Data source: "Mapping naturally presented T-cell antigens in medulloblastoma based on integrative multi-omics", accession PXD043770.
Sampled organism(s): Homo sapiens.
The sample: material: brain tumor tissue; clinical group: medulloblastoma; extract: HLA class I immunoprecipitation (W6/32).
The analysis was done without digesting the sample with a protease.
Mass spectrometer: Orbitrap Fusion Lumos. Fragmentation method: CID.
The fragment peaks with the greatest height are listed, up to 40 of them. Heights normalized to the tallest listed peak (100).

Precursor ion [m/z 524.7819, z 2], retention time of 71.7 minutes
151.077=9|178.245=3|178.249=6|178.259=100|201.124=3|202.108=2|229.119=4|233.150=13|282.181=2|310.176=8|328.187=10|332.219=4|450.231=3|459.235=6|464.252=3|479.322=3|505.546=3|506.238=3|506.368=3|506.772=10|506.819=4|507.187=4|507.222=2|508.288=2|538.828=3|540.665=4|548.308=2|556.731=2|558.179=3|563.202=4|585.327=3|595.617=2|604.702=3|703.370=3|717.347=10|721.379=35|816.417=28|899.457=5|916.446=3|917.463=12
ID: EVVPEYVTL, probability 99%
Modifications: none; Monoisotopic mass: 1047.5488 Da; Mass error: +0.4 ppm; Bond coverage: 5 of 8; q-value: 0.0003; Organism: Homo sapiens; Order not shown by the fragments: E1-V2, P4-Y6
Assignments:
m/z 201.124: a2
m/z 229.119: b2
m/z 233.150: y2
m/z 310.176: b3-H2O
m/z 328.187: b3
m/z 332.219: y3
m/z 703.370: y6-H2O
m/z 717.347: b6
m/z 721.379: y6
m/z 816.417: b7
m/z 899.457: b8-H2O
m/z 917.463: b8